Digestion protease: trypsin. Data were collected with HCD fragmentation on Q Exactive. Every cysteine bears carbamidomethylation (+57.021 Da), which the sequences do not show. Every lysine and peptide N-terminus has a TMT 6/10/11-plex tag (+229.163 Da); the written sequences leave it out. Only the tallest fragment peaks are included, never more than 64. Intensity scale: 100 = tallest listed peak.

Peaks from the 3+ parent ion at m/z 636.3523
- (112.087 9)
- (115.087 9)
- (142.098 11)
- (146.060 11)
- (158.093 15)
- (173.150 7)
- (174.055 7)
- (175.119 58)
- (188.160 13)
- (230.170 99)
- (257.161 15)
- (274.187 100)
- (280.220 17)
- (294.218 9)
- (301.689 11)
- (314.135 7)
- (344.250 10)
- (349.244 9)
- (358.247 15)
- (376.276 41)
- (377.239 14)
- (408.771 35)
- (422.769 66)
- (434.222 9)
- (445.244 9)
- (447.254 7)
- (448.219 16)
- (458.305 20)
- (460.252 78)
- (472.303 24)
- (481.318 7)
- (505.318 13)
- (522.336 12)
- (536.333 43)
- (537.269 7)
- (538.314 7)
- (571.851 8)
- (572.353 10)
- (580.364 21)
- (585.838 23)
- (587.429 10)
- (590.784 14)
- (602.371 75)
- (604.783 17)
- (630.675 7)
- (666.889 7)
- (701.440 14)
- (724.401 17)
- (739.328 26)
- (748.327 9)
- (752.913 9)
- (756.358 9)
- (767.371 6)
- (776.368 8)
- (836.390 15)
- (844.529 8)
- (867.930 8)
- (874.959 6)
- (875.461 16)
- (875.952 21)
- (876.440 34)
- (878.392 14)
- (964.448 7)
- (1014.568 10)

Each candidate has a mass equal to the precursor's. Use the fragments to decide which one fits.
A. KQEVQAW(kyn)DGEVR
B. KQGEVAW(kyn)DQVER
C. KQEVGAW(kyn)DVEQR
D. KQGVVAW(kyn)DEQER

KQEVQAW(kyn)DGEVR, labeled A.

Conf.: good
Fragment assignments:
y1: 175.12
y2: 274.19
y4: 460.25
y7: 836.39
y8: 964.45
b1: 587.43
b1^2: 294.22
b2^2: 358.25
b3: 844.53
b3^2: 422.77
b4^2: 472.30
b5^2: 536.33
b6^2: 571.85
b7^2: 666.89
b8^2: 724.40
b9^2: 752.91
y1-NH3: 158.09
y2-NH3: 257.16
y6-NH3: 748.33
b2-H2O^2: 349.24
p-NH3^3: 630.68
immonium R-NH3: 112.09
intact tag: 230.17
b6^2 M+1: 572.35